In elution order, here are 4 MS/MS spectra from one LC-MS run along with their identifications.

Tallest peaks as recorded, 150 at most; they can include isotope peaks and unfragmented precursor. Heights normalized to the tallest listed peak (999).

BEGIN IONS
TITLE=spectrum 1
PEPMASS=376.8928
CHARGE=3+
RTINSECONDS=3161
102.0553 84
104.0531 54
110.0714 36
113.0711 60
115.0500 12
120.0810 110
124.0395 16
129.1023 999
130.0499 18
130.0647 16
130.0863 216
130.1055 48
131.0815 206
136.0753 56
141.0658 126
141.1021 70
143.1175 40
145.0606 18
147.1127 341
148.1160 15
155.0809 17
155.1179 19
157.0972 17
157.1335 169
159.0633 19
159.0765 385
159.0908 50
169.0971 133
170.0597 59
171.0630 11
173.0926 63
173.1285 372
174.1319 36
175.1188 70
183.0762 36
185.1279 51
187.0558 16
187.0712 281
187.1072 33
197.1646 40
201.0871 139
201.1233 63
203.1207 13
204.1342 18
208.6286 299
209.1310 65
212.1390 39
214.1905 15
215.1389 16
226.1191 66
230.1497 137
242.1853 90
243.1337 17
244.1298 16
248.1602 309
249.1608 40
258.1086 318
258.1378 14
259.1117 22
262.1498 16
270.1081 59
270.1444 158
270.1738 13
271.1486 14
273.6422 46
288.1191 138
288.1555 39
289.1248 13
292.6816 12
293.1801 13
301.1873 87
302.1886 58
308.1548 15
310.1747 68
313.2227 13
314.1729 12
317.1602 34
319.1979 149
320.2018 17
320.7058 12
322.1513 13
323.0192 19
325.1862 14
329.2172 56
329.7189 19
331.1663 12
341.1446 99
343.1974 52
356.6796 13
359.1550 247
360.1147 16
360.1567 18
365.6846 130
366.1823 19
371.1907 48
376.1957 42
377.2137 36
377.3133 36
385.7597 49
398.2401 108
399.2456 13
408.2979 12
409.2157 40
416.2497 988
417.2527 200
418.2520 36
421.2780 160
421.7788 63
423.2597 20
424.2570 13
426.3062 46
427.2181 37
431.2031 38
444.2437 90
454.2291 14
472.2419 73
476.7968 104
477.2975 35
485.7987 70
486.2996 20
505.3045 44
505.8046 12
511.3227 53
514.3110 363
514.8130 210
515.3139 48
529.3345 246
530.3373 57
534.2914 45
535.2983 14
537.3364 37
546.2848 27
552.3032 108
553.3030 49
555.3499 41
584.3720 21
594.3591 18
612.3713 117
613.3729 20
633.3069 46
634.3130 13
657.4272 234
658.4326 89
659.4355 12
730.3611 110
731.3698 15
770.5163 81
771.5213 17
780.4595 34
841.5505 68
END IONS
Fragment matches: 147.1127: y1; 248.1602: y2; 319.1979: y3; 416.2497: y4; 208.6286: y4^2; 529.3345: y5; 657.4272: y6; 329.2172: y6^2; 770.5163: y7; 385.7597: y7^2; 841.5505: y8; 421.2780: y8^2; 485.7987: y9^2; 514.3110: y10^2; 159.0765: b2; 288.1191: b3; 359.1550: b4; 472.2419: b5; 129.1023: y1-18; 130.0863: y1-17; 230.1497: y2-18; 301.1873: y3-18; 398.2401: y4-18; 511.3227: y5-18; 476.7968: y9-18^2; 505.3045: y10-18^2; 141.0658: b2-18; 270.1081: b3-18; 341.1446: b4-18; 454.2291: b5-18; 131.0815: a2; 444.2437: a5; 141.1021: internal PA-28; 155.0809: internal AT-18; 157.1335: internal AI-28; 169.0971: internal PA; 173.0926: internal AT; 183.0762: internal EA-18; 185.1279: internal AI; 187.0712: internal GE; 201.0871: internal EA; 214.1905: internal IK-28; 242.1853: internal IK; 258.1086: internal GEA; 270.1444: internal PAT; 313.2227: internal AIK; 314.1729: internal EAI; 371.1907: internal GEAI; 426.3062: internal AIKI; 102.0553: imm. E; 148.1160: y1 M+1; 209.1310: y4^2 M+1; 249.1608: y2 M+1; 259.1117: internal GEA M+1; 271.1486: internal PAT M+1; 289.1248: b3 M+1; 320.2018: y3 M+1; 329.7189: y6^2 M+1; 360.1567: b4 M+1; 399.2456: y4-18 M+1; 417.2527: y4 M+1; 418.2520: y4 M+2; 421.7788: y8^2 M+1; 477.2975: y9-18^2 M+1; 486.2996: y9^2 M+1; 505.8046: y10-18^2 M+1; 514.8130: y10^2 M+1; 515.3139: y10^2 M+2; 530.3373: y5 M+1; 658.4326: y6 M+1; 659.4355: y6 M+2; 771.5213: y7 M+1
Candidates:
1) TGEAIKIPATK	99%
Error: +1.4 ppm
Bond coverage: 10 of 10
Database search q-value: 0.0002
Measured neutral mass: 1127.657 Da

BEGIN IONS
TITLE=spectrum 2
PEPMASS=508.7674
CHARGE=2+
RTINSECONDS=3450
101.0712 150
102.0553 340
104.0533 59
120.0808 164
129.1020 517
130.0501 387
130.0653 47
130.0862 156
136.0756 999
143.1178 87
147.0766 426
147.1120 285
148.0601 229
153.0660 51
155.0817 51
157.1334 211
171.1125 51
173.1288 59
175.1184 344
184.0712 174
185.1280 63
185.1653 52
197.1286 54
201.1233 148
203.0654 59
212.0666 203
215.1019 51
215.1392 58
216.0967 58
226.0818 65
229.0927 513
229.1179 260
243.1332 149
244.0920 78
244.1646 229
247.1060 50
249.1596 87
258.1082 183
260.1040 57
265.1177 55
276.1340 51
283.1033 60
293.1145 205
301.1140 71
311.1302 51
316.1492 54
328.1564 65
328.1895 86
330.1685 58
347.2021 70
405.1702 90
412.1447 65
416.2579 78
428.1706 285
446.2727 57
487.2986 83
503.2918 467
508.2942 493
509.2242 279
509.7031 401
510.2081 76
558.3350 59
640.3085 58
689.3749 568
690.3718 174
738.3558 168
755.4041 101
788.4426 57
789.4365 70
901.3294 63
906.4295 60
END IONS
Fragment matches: 175.1184: y1; 347.2021: y3; 446.2727: y4; 503.2918: y5; 689.3749: y6; 788.4426: y7; 229.0927: b2; 328.1564: b3; 212.0666: b2-17; 311.1302: b3-17; 690.3718: y6 M+1
Candidates:
1) NNVWGVTAR	99%
Error: +0.3 ppm
Bond coverage: 6 of 8
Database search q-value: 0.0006
Measured neutral mass: 1015.520 Da

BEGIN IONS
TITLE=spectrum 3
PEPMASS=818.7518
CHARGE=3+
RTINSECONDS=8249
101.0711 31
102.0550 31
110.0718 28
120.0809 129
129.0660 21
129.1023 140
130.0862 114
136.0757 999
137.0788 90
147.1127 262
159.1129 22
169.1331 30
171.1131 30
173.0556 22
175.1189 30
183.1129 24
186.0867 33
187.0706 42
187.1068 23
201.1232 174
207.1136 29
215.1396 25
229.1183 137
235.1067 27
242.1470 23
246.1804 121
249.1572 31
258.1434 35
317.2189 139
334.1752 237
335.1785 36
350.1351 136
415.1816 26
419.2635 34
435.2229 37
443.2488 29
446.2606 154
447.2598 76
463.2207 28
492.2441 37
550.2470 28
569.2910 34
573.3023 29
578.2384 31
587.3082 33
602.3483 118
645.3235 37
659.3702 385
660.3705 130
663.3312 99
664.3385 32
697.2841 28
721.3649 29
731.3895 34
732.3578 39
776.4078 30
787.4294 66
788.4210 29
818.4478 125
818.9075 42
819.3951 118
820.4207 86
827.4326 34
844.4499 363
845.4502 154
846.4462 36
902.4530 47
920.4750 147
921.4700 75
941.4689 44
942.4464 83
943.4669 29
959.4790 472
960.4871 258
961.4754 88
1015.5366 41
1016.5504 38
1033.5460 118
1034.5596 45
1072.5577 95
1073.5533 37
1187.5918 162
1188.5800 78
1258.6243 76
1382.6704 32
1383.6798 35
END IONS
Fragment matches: 147.1127: y1; 246.1804: y2; 317.2189: y3; 159.1129: y3^2; 446.2606: y4; 602.3483: y6; 659.3702: y7; 787.4294: y8; 844.4499: y9; 959.4790: y10; 1072.5577: y11; 1187.5918: y12; 1258.6243: y13; 171.1131: b2; 334.1752: b3; 663.3312: b6; 776.4078: b7; 920.4750: b9; 1033.5460: b10; 1382.6704: b13; 129.1023: y1-18; 130.0862: y1-17; 827.4326: y9-17; 941.4689: y10-18; 942.4464: y10-17; 645.3235: b6-18; 902.4530: b9-18; 1015.5366: b10-18; 173.0556: internal DG; 183.1129: internal LS-18; 186.0867: internal GQ; 187.0706: internal AD; 201.1232: internal LS; 207.1136: internal YA-28; 215.1396: internal IT; 229.1183: internal DL; 235.1067: internal YA; 258.1434: internal LSG; 350.1351: internal YAD; 415.1816: internal ADID; 435.2229: internal GYIT; 443.2488: internal ITDL; 463.2207: internal LYAD; 101.0711: imm. Q; 102.0550: imm. E; 136.0757: imm. Y; 137.0788: imm. Y M+1; 335.1785: b3 M+1; 447.2598: y4 M+1; 660.3705: y7 M+1; 664.3385: b6 M+1; 845.4502: y9 M+1; 846.4462: y9 M+2; 921.4700: b9 M+1; 960.4871: y10 M+1; 1073.5533: y11 M+1; 1383.6798: b13 M+1
Candidates:
1) IGYITDLSGLYADIDGQGGVEAVK	99%
Error: +0.4 ppm
Bond coverage: 18 of 23
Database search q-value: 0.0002
Measured neutral mass: 2453.234 Da

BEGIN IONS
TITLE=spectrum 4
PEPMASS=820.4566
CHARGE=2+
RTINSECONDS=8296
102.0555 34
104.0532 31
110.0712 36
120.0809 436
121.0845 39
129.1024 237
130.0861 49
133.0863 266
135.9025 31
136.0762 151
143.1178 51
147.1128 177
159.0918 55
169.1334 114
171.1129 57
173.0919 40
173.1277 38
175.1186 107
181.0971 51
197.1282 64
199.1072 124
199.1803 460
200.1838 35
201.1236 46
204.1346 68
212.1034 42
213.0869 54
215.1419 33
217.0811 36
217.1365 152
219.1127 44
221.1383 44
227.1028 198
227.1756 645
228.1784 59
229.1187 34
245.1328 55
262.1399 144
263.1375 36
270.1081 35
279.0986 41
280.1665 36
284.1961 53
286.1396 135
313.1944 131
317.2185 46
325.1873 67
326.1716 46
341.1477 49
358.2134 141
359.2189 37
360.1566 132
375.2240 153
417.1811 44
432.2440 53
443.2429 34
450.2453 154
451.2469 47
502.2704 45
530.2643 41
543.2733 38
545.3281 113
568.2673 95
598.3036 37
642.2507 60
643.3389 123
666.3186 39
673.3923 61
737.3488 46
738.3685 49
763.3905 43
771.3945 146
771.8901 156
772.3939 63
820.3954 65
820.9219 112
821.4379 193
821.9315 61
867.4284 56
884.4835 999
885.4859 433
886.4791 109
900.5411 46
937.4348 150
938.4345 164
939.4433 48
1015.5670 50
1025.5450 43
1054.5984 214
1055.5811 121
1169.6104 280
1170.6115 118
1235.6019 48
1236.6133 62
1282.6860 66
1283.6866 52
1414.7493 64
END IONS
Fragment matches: 147.1128: y1; 204.1346: y2; 317.2185: y3; 432.2440: y4; 673.3923: y6; 884.4835: y8; 1054.5984: y10; 1169.6104: y11; 1282.6860: y12; 227.1756: b2; 358.2134: b3; 643.3389: b6; 129.1024: y1-18; 130.0861: y1-17; 543.2733: y5-17; 199.1803: a2; 286.1396: internal LDG; 325.1873: internal LPN; 360.1566: internal MLD; 417.1811: internal MLDG; 104.0532: imm. M; 200.1838: a2 M+1; 228.1784: b2 M+1; 359.2189: b3 M+1; 885.4859: y8 M+1; 1170.6115: y11 M+1; 1283.6866: y12 M+1
Candidates:
1) ILMLDGLPNLQDLGK	99%
Error: -1.7 ppm
Bond coverage: 11 of 14
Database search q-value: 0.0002
Measured neutral mass: 1638.899 Da

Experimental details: The protein sample was treated with trypsin for digestion. MS instrument: Q Exactive HF | fragmentation: HCD.